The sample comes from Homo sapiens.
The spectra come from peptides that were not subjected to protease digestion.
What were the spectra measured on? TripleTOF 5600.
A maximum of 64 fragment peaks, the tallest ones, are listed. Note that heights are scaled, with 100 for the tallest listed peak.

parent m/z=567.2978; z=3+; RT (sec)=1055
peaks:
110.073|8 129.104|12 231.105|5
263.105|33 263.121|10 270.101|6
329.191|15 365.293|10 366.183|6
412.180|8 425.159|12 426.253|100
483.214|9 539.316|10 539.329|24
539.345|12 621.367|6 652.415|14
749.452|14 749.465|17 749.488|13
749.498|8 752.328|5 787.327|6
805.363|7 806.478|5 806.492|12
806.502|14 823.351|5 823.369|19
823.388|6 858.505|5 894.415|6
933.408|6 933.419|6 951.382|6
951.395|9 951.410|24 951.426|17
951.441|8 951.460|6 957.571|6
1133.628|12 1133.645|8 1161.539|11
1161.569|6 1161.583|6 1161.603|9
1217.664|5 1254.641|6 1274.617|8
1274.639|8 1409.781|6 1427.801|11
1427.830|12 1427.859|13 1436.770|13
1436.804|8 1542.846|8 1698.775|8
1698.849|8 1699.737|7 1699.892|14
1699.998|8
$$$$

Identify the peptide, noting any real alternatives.
AGPDAAGPDAAGPLLPGRP 0.99

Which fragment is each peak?
y3 = 329.191 | y4 = 426.253 | y5 = 539.329 | y6 = 652.415 | y7 = 749.465 | y8 = 806.492 | y13 = 1217.664 | b5 = 412.180 | b6 = 483.214 | b9 = 752.328 | b10 = 823.351 | b12 = 951.410 | b14 = 1161.539 | b15 = 1274.639 | b10-H2O = 805.363 | b12-H2O = 933.408

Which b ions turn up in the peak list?
b5, b6, b9, b10, b12, b14 and b15.

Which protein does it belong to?
Carboxypeptidase D (CPD, O75976), residues 112 to 130.

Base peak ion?
The signal at m/z 426.253 is annotated y4: the last 4 residues (PGRP), charge 1+.

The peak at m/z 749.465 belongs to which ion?
The m/z 749.465 peak is y7, meaning the last 7 residues (PLLPGRP), charge 1+.